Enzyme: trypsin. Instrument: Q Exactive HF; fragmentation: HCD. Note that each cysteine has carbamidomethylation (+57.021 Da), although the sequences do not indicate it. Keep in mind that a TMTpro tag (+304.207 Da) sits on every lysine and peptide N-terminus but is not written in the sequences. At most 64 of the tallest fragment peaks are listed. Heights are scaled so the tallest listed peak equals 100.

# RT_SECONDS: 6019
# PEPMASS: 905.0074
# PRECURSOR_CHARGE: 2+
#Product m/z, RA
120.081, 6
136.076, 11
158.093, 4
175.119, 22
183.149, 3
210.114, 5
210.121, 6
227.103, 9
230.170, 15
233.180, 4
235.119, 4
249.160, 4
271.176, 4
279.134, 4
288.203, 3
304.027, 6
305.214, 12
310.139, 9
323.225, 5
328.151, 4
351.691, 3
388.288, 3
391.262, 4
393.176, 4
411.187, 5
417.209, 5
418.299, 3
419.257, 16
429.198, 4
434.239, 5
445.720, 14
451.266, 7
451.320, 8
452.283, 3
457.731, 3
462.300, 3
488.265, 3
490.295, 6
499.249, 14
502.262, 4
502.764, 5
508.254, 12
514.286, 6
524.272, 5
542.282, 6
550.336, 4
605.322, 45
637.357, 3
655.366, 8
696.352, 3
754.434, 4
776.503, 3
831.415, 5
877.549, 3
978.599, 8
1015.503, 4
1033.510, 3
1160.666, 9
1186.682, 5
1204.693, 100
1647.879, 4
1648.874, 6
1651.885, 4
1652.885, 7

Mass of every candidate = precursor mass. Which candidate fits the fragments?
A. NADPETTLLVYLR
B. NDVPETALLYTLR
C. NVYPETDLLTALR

Option: A; peptide: NADPETTLLVYLR. Number of matched b and y ions: 13 for A, 3 for B and 3 for C.

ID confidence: 99%
Explained peaks: 1204.693 = y(10), 605.322 = b(3), 175.119 = y(1), 419.257 = b(1), 305.214 = tag ion, 136.076 = Y immonium, 227.103 = internal PE, 310.139 = internal PET-H2O, 978.599 = y(8), 655.366 = internal PETTLL, 451.266 = y(3), 490.295 = b(2), 542.282 = internal PETTL, 434.239 = y(3)-NH3, 1186.682 = y(10)-H2O, 831.415 = b(5), 1015.503 = b(7)-H2O, 429.198 = internal PETT, 328.151 = internal PET, 271.176 = y(2)-NH3, 158.093 = y(1)-NH3, 391.262 = a(1), 550.336 = y(4), 462.300 = a(2), 288.203 = y(2), 1033.510 = b(7), 776.503 = y(6), 877.549 = y(7)